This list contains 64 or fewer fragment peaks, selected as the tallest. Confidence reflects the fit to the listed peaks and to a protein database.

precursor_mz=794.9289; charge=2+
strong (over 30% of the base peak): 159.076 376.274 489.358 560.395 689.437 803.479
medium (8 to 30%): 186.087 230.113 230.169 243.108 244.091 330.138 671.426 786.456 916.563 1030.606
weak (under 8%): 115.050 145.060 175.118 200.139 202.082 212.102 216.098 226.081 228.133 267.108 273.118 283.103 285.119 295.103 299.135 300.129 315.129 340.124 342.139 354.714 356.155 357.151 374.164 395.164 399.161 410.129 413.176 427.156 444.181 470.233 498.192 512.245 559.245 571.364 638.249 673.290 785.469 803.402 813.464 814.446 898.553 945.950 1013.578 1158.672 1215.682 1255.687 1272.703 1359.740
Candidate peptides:
* SAASGGQNINEALK(+229.16), probability 99%
Modified residues: a TMT 6/10/11-plex tag on K14
Molecular formula: C63[13C]4H114N19[15N]O24
Mass error: +0.8 ppm
Matched intensity: 91%
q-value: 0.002
Protein match: EFHB C-terminal EF-hand domain-containing protein (CHLRE_18g749947v5, A0A2K3CNK8)
Taxon: Chlamydomonas reinhardtii
Peak labels: internal GG 115.050, internal SG 145.060, b2 159.076, internal GQ 186.087, internal NI-CO 200.139, internal SGG 202.082, b3-H2O 212.102, internal ASG 216.098, internal NE-H2O 226.081, internal NI 228.133, b3 230.113, tag ion 230.169, internal QN 243.108, internal NE 244.091, internal ASGG 273.118, b4-H2O 299.135, internal GQN 300.129, internal NEA 315.129, internal SGGQ 330.138, b5-H2O 356.155, internal GGQN 357.151, b5 374.164, y1 376.274, b6-H2O 413.176, internal QNIN 470.233, y2 489.358, b7 559.245, y3 560.395, y4-H2O 671.426, b8 673.290, y4 689.437, y5-H2O 785.469, y5-NH3 786.456, y5 803.479, y6-H2O 898.553, y6 916.563, y7-NH3 1013.578, y7 1030.606, y8 1158.672, y9 1215.682, y10-NH3 1255.687, y10 1272.703, y11 1359.740

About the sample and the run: Species of origin: Chlamydomonas reinhardtii. Enzymatic digestion was performed using trypsin. The method of fragmentation was HCD.